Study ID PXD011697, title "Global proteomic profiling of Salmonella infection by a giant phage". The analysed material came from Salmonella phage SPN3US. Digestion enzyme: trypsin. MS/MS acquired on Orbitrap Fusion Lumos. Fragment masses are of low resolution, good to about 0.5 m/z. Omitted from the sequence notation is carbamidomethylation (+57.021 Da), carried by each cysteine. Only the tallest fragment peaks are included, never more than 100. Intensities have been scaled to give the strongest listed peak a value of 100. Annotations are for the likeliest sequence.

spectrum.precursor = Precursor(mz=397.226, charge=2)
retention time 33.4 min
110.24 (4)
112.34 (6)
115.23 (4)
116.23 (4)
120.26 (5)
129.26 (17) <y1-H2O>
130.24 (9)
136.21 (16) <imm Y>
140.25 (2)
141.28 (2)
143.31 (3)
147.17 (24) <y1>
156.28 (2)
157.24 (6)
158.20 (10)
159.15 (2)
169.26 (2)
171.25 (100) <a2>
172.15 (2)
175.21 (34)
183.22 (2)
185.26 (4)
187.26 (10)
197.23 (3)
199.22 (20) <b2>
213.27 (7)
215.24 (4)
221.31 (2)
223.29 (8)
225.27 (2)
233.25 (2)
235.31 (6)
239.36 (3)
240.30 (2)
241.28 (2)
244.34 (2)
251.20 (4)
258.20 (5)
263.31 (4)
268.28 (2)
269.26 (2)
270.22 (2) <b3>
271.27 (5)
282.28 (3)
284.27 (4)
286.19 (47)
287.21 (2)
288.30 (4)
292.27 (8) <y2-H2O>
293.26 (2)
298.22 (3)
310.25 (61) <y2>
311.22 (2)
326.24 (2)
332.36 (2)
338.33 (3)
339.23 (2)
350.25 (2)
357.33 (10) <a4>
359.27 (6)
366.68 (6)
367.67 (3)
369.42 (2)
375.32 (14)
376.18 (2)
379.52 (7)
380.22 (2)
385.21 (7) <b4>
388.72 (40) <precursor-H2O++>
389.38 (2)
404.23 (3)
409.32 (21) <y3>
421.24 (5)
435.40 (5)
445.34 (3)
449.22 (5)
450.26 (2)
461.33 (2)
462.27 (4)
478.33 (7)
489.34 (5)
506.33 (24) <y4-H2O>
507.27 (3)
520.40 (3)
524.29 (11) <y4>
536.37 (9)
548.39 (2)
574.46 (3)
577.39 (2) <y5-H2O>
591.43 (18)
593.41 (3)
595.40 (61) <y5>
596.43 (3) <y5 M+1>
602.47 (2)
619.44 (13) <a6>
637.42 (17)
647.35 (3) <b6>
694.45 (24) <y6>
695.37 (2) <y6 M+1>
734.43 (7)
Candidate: VVADVYK
Assignment confidence: confident, 99%
PTMs: none
Elemental formula: C37H60N8O11
Share of listed intensity explained: 53%
Bonds covered: 6 of 6
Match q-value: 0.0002
Precursor neutral mass: 792.437 Da
Order taken from the database: none